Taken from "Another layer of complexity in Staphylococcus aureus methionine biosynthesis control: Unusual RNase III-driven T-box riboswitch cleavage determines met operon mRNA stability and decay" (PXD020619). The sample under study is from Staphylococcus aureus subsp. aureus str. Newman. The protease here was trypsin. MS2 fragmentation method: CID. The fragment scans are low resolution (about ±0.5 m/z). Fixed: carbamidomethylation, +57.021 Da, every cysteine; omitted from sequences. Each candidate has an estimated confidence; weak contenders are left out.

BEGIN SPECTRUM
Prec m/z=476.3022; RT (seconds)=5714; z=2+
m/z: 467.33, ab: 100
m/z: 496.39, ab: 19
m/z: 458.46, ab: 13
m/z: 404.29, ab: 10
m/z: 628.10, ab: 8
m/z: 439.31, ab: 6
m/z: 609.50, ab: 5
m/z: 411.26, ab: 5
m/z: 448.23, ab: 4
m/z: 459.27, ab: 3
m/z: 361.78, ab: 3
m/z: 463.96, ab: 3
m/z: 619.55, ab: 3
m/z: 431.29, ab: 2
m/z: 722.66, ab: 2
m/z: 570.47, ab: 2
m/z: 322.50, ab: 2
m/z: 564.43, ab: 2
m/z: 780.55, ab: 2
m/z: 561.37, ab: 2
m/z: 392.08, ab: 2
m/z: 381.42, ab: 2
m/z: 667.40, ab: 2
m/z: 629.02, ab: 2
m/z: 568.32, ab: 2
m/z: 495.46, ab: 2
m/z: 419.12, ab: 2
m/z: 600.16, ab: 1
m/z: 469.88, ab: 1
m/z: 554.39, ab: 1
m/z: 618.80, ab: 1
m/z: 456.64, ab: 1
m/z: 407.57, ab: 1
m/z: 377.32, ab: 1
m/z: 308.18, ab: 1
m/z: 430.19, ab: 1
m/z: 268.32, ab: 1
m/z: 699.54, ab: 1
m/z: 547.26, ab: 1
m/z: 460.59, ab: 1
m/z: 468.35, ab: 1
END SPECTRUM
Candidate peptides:
1) QTLIDIIK[Label:13C(6)15N(2)], high
Formula: C37[13C]6H78N8[15N]2O13
Monoisotopic mass: 950.5892 Da
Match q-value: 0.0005
From protein: Monooxygenase family protein (NWMN_2206, A0A0H3KID8)
Organism: Staphylococcus aureus
Measured neutral mass: 950.590 Da
Peak assignments:
ion	m/z
y3+	381.42
b4-NH3+	439.31
parent-H2O++	467.33
y4+	496.39
y5+	609.50
b6-NH3+	667.40
y6+	722.66
b7-NH3+	780.55